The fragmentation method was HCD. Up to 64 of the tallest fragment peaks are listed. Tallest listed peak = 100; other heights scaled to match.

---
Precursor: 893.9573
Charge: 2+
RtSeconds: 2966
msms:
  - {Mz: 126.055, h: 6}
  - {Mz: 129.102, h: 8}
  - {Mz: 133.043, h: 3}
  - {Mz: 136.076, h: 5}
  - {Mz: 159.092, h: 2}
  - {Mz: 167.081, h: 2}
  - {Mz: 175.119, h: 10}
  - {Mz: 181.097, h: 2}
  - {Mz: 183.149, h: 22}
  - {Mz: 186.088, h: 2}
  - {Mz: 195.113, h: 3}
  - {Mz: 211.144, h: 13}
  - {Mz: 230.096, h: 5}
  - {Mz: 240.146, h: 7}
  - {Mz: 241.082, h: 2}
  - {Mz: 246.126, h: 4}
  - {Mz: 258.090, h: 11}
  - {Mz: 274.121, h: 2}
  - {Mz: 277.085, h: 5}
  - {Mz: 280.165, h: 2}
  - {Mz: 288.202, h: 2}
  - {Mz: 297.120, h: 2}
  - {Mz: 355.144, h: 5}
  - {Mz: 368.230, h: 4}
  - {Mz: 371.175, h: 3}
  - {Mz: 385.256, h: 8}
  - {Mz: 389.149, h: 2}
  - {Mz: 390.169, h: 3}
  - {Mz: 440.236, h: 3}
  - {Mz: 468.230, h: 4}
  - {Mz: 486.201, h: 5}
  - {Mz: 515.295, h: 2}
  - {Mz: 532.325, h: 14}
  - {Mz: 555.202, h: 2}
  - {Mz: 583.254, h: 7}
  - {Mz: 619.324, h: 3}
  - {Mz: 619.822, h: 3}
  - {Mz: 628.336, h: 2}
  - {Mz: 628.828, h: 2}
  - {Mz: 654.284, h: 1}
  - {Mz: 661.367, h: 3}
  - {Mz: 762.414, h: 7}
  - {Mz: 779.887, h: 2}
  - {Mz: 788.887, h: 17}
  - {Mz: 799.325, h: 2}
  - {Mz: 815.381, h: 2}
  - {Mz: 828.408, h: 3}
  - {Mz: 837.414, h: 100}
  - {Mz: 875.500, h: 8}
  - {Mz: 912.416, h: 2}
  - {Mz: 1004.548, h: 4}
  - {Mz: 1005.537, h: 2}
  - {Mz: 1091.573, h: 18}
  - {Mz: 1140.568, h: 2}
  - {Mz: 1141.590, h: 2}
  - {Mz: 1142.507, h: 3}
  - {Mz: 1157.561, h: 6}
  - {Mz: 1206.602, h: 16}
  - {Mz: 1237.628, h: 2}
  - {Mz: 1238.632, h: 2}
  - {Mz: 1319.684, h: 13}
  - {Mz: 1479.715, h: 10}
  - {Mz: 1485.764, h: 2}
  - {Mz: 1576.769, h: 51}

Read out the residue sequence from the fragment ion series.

The precursor has m/z 893.9573 and charge 2+, which gives a neutral mass of 1785.900 Da.

y series, C-terminal end first, starting from the mass of water plus a proton (19.018):
y1 175.119: +156.101 = R
y2 288.202: +113.083 = L/I
y3 385.256: +97.054 = P
y4 532.325: +147.069 = F
y5 661.367: +129.042 = E
y6 762.414: +101.047 = T
y7 875.500: +113.086 = L/I
y8 1004.548: +129.048 = E
y9 1091.573: +87.025 = S
y10 1206.602: +115.029 = D
y11 1319.684: +113.082 = L/I
y12 1479.715: +160.031 = C(+57.02)
y13 1576.769: +97.054 = P
Last y ion to whole peptide (MH+): 210.14 = a gap, perhaps L/I + P

Reading the b ions from the N-terminus, with a proton (1.007) as the start:
b2 211.144: +210.137 = a gap, perhaps L/I + P
b4 468.230: +257.086 = a gap, perhaps C(+57.02) + P, or E + Q
b? 912.416: +444.186 = residues left unassigned

These steps get as far as <210.137>PC[Carbamidomethyl]LDSELTEFPLR, leaving the gaps open. Any L could be I.

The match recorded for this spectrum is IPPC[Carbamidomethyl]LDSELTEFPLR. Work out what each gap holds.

210.137 Da is IP, whose residues add up to 210.137.
The peptide's calculated mass is 1785.897 Da.

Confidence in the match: 0.99
Peak identities: immonium C(cam) = 133.043, y1 = 175.119, a2 = 183.149, int(PP) = 195.113, b2 = 211.144, int(PC[Carbamidomethyl]-CO) = 230.096, int(C[Carbamidomethyl]L-CO) = 246.126, int(PC[Carbamidomethyl]) = 258.090, int(C[Carbamidomethyl]L) = 274.121, y2 = 288.202, int(PPC[Carbamidomethyl]) = 355.144, y3-NH3 = 368.230, int(PC[Carbamidomethyl]L) = 371.175, y3 = 385.256, int(C[Carbamidomethyl]LD) = 389.149, a4 = 440.236, b4 = 468.230, int(PC[Carbamidomethyl]LD) = 486.201, y4-NH3 = 515.295, y4 = 532.325, int(PPC[Carbamidomethyl]LD) = 583.254, y5 = 661.367, y6 = 762.414, y13-H2O++ = 779.887, y13++ = 788.887, y14-H2O++ = 828.408, y14++ = 837.414, y7 = 875.500, b8 = 912.416, y8 = 1004.548, y9 = 1091.573, y10 = 1206.602, y11 = 1319.684, y12 = 1479.715, y13 = 1576.769